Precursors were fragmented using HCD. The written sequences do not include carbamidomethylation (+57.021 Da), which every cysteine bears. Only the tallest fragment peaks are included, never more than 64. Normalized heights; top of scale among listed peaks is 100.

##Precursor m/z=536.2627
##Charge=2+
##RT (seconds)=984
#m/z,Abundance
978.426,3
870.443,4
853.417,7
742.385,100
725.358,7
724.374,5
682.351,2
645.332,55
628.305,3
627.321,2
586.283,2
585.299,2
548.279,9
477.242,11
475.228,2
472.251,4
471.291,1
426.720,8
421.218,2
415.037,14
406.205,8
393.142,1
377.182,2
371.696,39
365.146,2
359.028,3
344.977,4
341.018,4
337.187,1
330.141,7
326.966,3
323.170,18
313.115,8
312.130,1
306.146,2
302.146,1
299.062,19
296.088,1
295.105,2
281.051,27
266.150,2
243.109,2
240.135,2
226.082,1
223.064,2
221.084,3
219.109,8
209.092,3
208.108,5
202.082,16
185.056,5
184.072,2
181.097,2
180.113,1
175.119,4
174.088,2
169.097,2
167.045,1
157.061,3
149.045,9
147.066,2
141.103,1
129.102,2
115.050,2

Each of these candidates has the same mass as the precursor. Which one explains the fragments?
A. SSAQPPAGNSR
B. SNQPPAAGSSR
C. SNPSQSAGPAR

Choose B, SNQPPAAGSSR.

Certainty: 0.99
Matched peaks: y1 at 175.119; y4 at 406.205; y5 at 477.242; y6 at 548.279; y7 at 645.332; y7²⁺ at 323.170; y8 at 742.385; y8²⁺ at 371.696; y9 at 870.443; b2 at 202.082; b3 at 330.141; y7-H2O at 627.321; y7-NH3 at 628.305; y8-H2O at 724.374; y8-NH3 at 725.358; y9-NH3 at 853.417; y9-H2O²⁺ at 426.720; b2-H2O at 184.072; b2-NH3 at 185.056; b3-H2O at 312.130; b3-NH3 at 313.115; a2 at 174.088; a3 at 302.146; internal PA-CO at 141.103; internal PA at 169.097; internal PAA at 240.135; internal NQ at 243.109; internal PPA at 266.150; internal PPAA at 337.187